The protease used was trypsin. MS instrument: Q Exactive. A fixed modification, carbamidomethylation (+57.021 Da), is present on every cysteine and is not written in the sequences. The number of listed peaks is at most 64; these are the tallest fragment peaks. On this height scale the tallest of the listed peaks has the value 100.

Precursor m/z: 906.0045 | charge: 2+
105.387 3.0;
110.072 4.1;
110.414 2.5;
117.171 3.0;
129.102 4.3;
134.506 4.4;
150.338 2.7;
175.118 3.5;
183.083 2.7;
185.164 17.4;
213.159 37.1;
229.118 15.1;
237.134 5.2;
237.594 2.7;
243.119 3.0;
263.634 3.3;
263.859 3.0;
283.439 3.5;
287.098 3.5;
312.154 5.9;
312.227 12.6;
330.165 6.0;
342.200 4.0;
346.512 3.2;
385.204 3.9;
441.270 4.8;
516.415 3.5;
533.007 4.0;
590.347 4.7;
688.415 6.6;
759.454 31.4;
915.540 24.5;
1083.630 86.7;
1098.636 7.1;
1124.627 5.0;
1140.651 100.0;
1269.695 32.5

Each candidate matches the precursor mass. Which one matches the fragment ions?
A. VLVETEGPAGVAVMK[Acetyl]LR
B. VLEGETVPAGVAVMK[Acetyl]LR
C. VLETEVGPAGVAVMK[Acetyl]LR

A

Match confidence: secure
Fragment matches: 175.118 = y1 | 688.415 = y5 | 759.454 = y6 | 915.540 = y8 | 1083.630 = y10 | 1140.651 = y11 | 1269.695 = y12 | 213.159 = b2 | 312.227 = b3 | 441.270 = b4 | 185.164 = a2 | 229.118 = internal VE | 312.154 = internal VET-H2O | 330.165 = internal VET | 342.200 = internal LVE